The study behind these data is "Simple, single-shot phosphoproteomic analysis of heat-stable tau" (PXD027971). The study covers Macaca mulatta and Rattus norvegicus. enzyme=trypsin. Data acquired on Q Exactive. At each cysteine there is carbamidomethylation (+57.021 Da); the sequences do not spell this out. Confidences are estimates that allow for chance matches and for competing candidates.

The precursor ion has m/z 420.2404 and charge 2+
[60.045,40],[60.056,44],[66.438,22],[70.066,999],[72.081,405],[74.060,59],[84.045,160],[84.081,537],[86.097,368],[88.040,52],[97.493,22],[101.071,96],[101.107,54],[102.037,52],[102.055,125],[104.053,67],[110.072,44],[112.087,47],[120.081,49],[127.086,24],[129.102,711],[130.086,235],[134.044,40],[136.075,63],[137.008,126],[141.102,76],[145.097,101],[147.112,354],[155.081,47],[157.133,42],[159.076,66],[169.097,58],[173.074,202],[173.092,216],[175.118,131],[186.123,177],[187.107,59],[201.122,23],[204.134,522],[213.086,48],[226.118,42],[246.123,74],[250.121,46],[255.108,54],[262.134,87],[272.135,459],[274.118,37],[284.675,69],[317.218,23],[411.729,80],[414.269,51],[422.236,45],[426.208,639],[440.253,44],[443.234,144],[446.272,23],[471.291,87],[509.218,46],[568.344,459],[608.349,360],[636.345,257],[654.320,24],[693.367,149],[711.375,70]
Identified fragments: 70.066: immonium P; 129.102: y1-H2O; 426.208: b4; 84.081: immonium K-NH3; 204.134: y2; 272.135: b2; 568.344: y6; 86.097: immonium L/I; 608.349: a6; 147.112: y1; 636.345: b6; 130.086: y1-NH3; 186.123: y2-H2O; 693.367: b7; 471.291: y5; 262.134: b5²⁺; 411.729: precursor-NH3²⁺; 284.675: y6²⁺; 187.107: y2-NH3; 255.108: b2-NH3; 101.107: immonium K; 88.040: immonium D; 414.269: y4; 213.086: internal DP; 155.081: internal PG; 112.087: immonium R-NH3; 422.236: internal PGPLG; 127.086: internal PG-CO; 317.218: y3
Plausible peptides: {"RDPGPLGK": "99%"}
PTMs: none
Calculated monoisotopic mass: 838.4661 Da
Bond coverage: 6 of 7
Protein: G protein-regulated inducer of neurite outgrowth 1 (GPRIN1, H9FPJ5)
Residues: 289-296
Taxon: Macaca mulatta
Observed mass: 838.466 Da
Residues whose order the peaks leave open: R1-D2